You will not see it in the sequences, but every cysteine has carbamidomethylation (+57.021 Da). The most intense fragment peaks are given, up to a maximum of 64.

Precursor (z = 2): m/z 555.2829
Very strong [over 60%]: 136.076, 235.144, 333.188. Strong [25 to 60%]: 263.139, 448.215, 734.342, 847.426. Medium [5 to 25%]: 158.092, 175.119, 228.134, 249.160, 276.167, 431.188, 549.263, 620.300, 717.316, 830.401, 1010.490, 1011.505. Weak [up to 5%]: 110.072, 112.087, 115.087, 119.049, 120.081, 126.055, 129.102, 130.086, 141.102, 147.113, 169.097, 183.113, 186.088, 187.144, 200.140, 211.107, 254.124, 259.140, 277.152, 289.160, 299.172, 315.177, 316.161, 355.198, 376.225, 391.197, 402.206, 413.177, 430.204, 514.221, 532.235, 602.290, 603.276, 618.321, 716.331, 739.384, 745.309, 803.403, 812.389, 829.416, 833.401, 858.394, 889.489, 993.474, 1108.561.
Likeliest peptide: VYLNATN(+0.98)GTR (prob. 99%)
Molecular formula: C47H76N14O17
Calculated mass: 1108.5513 Da
Error: -0.0 ppm
Protein match: Calcium-binding mitochondrial carrier protein Aralar1 isoform X1 (LOC118268110, A0A9R0D309)
Protein's organism: Spodoptera frugiperda
Precursor neutral mass: 1108.551 Da
Order not fixed by the main ion series: none
Annotated peaks: immonium R-NH3 (112.087); immonium Y (136.076); y_1-NH3 (158.092); y_1 (175.119); int NA (186.088); int LN-CO (200.140); int LN (228.134); a_2 (235.144); y_2-NH3 (259.140); b_2 (263.139); y_2 (276.167); int LNA (299.172); y_3-H2O (315.177); y_3-NH3 (316.161); y_3 (333.188); b_3 (376.225); int YLN (391.197); y_4-H2O (430.204); y_4-NH3 (431.188); y_4 (448.215); y_5-NH3 (532.235); y_5 (549.263); y_6-H2O (602.290); y_6-NH3 (603.276); y_6 (620.300); y_7-H2O (716.331); y_7-NH3 (717.316); y_7 (734.342); y_8-H2O (829.416); y_8-NH3 (830.401); y_8 (847.426); y_9 (1010.490)

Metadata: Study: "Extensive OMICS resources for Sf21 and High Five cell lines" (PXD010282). Species listed for the study: Spodoptera frugiperda and Trichoplusia ni. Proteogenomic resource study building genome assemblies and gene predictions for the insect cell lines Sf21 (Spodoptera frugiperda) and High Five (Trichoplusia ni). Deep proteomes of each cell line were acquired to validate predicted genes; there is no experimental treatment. Protease: trypsin. Where isotope peaks gave a fragment's charge, it was converted to its singly charged m/z.